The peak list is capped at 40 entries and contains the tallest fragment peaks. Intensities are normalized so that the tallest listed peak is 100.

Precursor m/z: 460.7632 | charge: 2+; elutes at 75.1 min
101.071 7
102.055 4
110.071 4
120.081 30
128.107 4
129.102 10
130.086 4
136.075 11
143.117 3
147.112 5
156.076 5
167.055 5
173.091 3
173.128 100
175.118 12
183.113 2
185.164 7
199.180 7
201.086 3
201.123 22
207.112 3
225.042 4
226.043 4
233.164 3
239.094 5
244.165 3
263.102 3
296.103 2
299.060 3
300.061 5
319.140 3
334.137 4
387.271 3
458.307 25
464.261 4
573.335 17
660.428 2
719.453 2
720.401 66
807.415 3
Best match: TVFDALVR (prob. 0.99)
Molecular formula: C42H69N11O12
Calculated monoisotopic mass: 919.5127 Da
Precursor mass error: -0.9 ppm
Share of listed intensity explained: 69%
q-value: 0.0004
Precursor neutral mass: 919.512 Da
Ions assigned: 120.081 is immonium F, 173.128 is a2, 175.118 is y1, 183.113 is b2-H2O, 201.123 is b2, 263.102 is internal FD, 334.137 is internal FDA, 387.271 is y3, 458.307 is y4, 573.335 is y5, 720.401 is y6

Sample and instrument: Species sampled: Marchantia polymorpha. The sample: run type: fraction series; material: thallus with rhizoids; pooled conditions: Tak-1, Tak-2, Mpfer-1, Mpmri-1; extract: strong cation exchange fractionation; fraction: SCX fraction 8. Cleavage enzyme: trypsin. Acquisition details: instrument Q Exactive Plus, fragmentation HCD.